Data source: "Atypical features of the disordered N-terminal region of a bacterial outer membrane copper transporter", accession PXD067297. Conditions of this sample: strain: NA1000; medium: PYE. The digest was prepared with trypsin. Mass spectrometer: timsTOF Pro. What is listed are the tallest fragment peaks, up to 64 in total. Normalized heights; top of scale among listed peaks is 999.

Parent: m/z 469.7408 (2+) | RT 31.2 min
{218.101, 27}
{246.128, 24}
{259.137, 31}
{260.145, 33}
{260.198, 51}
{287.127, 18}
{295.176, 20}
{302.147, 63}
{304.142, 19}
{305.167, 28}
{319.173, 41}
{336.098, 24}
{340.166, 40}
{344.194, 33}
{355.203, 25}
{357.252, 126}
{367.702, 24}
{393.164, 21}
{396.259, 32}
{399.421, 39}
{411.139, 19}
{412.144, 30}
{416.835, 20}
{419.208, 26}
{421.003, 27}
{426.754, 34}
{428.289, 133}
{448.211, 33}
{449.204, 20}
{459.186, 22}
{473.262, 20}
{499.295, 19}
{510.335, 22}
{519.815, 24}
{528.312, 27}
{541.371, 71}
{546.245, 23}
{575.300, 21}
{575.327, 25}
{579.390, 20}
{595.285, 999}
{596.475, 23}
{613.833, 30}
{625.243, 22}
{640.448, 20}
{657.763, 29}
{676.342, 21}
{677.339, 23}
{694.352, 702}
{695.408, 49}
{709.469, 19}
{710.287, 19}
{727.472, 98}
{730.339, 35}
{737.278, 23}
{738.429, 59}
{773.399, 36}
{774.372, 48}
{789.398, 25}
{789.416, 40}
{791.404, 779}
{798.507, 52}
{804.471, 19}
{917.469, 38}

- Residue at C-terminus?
  The residue is arginine (R).

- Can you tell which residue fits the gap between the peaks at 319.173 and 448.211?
  The gap amounts to 129.038; the matching residue is glutamate (E) at residue mass 129.043.

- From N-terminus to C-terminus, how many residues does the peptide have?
  Peptide length = 8 residues.

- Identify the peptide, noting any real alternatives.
  FPVFESGR (prob. 99%)

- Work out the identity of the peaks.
  y3-17 at 302.15, y3 at 319.17, b3 at 344.19, y4 at 448.21, b4-18 at 473.26, y5 at 595.29, y6-18 at 676.34, y6 at 694.35, y7-18 at 773.40, y7-17 at 774.37, y7 at 791.40

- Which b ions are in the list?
  b3.